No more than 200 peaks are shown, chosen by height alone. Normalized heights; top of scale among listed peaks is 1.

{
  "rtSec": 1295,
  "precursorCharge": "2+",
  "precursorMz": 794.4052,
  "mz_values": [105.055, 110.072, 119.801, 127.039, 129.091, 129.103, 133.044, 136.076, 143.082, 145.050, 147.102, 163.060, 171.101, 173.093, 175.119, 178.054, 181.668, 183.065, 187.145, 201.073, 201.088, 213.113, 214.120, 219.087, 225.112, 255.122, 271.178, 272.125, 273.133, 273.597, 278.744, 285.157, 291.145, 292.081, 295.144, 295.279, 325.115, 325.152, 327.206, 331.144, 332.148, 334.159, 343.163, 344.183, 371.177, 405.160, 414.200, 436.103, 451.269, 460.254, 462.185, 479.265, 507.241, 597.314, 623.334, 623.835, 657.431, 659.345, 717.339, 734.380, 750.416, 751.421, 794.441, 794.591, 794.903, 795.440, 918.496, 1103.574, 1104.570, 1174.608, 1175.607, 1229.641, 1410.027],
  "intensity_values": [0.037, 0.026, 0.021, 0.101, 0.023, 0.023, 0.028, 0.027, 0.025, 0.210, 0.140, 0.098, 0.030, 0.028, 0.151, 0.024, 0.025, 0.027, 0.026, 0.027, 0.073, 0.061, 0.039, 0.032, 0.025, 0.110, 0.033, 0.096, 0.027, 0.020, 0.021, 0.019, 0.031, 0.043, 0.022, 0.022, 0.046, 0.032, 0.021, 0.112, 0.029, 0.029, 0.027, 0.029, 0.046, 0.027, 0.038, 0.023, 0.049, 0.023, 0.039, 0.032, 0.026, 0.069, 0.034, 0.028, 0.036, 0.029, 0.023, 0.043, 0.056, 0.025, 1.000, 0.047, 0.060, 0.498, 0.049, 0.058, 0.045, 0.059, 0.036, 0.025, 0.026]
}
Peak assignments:
- 175.12: y1 +R
- 460.25: y4 +AVD
- 597.31: y5 +H
- 734.38: y6 +H
- 918.50: y8 +AL
- 1103.57: y10 +GQ
- 1174.61: y11 +A
- 623.33: y12 2+ +A
- 201.09: b2 +AE
- 272.13: b3 +A
- 343.16: b4 +A
- 414.20: b5 +A
- 717.34: y6-NH3
- 325.15: b4-H2O
- 173.09: a2
- 214.12: internal AAA
- 285.16: internal AAAA
- 110.07: imm(H)
- 623.84: y12 2+ isotope
- 1104.57: y10 isotope
- 1175.61: y11 isotope
Proposed peptides:
1. AEAAAAGQALHHAVDR [very high]
Molecular formula: C66H106N24O22
Precursor error: +2.8 ppm
Intensity explained: 21%
Bond coverage: 10 of 15
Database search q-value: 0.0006
Taxon: Chlamydomonas reinhardtii
Residues whose order the peaks leave open: A1-E2, G7-Q8, A9-L10, A13-D15

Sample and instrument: Taxon: Chlamydomonas reinhardtii. Digest: trypsin. The spectra come from Q Exactive HF, and fragmentation was by HCD.